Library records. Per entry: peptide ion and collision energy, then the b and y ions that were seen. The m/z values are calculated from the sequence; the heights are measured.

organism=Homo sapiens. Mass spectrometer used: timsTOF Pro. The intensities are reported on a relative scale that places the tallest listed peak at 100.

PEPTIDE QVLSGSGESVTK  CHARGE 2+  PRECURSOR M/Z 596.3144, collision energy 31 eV
<peaks>
228.134,39 b2
341.218,53 b3
347.229,79 y3
428.250,100 b4
434.261,7 y4
485.272,55 b5
563.304,58 y5
620.325,85 y6
707.357,38 y7
764.378,68 y8
851.411,91 y9
964.495,57 y10
1063.563,48 y11
</peaks>

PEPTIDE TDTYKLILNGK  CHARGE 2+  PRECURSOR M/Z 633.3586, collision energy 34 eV
<peaks>
204.134,25 y2
217.082,70 b2
318.130,43 b3
318.177,99 y3
431.261,66 y4
481.193,32 b4
544.345,35 y5
609.288,48 b5
657.429,68 y6
722.372,57 b6
785.524,100 y7
835.456,39 b7
948.540,32 b8
948.588,16 y8
1049.635,24 y9
1062.583,25 b9
1119.604,32 b10
</peaks>

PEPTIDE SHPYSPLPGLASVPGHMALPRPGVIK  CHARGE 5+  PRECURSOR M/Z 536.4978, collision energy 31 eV
<peaks>
225.098,43 b2
416.287,62 y4
485.214,77 b4
572.246,100 b5
604.309,62 b12(2+)
609.861,86 y11(2+)
669.441,80 y6
686.898,28 y13(2+)
766.493,56 y7
879.577,48 y8
</peaks>

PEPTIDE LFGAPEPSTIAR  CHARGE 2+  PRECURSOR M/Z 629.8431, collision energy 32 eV
<peaks>
261.160,30 b2
318.181,29 b3
359.240,3 y3
389.218,42 b4
547.320,37 y5
615.314,25 b6
644.373,68 y6
773.415,26 y7
870.468,100 y8
941.505,20 y9
998.527,26 y10
1145.595,32 y11
</peaks>

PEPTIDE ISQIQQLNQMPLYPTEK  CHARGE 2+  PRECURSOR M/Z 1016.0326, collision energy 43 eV
<peaks>
329.182,65 b3
377.203,75 y3
442.266,90 b4
474.256,100 y4
570.325,65 b5
637.319,46 y5
698.383,46 b6
811.467,49 b7
847.456,93 y7
978.496,37 y8
1053.569,52 b9
1220.598,20 y10
1333.682,27 y11
1394.746,26 b12
</peaks>

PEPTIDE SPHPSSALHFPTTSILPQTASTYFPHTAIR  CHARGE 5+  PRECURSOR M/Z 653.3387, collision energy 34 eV
<peaks>
299.177,28 y5(2+)
322.151,23 b3
347.703,45 y6(2+)
359.240,20 y3
389.198,17 b8(2+)
419.204,20 b4
421.238,26 y7(2+)
457.728,54 b9(2+)
460.288,32 y4
506.236,21 b5
531.262,38 b10(2+)
579.788,25 b11(2+)
596.809,23 y10(2+)
597.347,36 y5
632.328,17 y11(2+)
664.305,13 b7
680.836,31 b13(2+)
682.852,41 y12(2+)
694.399,100 y6
724.352,41 b14(2+)
746.881,23 y13(2+)
777.389,22 b8
780.894,41 b15(2+)
795.407,20 y14(2+)
837.436,64 b16(2+)
841.468,36 y7
914.448,14 b9
1004.531,21 y8
1061.516,24 b10
1105.579,13 y9
1192.611,18 y10
1263.648,15 y11
1360.664,5 b13
1364.696,13 y12
</peaks>

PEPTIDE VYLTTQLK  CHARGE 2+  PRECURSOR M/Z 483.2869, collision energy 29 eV
<peaks>
260.197,33 y2
263.139,49 b2
388.255,52 y3
489.303,67 y4
590.351,64 y5
703.435,100 y6
706.377,24 b6
866.498,55 y7
</peaks>

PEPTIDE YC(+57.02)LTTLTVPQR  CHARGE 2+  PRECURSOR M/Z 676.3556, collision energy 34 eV
<peaks>
303.178,46 y2
324.101,83 b2
400.230,100 y3
437.185,62 b3
499.299,40 y4
538.233,89 b4
600.346,91 y5
639.281,50 b5
713.430,63 y6
752.365,28 b6
814.478,98 y7
853.412,27 b7
915.526,64 y8
952.481,50 b8
1028.610,57 y9
</peaks>

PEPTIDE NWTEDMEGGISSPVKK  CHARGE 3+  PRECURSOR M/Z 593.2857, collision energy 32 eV
<peaks>
275.208,100 y2
301.130,48 b2
323.200,58 y6(2+)
374.276,36 y3
379.742,53 y7(2+)
402.177,30 b3
408.253,35 y8(2+)
436.764,40 y9(2+)
471.329,73 y4
501.285,57 y10(2+)
558.361,72 y5
566.805,29 y11(2+)
624.319,28 y12(2+)
645.393,65 y6
646.247,36 b5
688.840,70 y13(2+)
739.364,66 y14(2+)
758.477,21 y7
777.287,35 b6
815.499,11 y8
872.520,43 y9
906.330,25 b7
1001.563,38 y10
1132.603,4 y11
1247.630,23 y12
1477.720,16 y14
</peaks>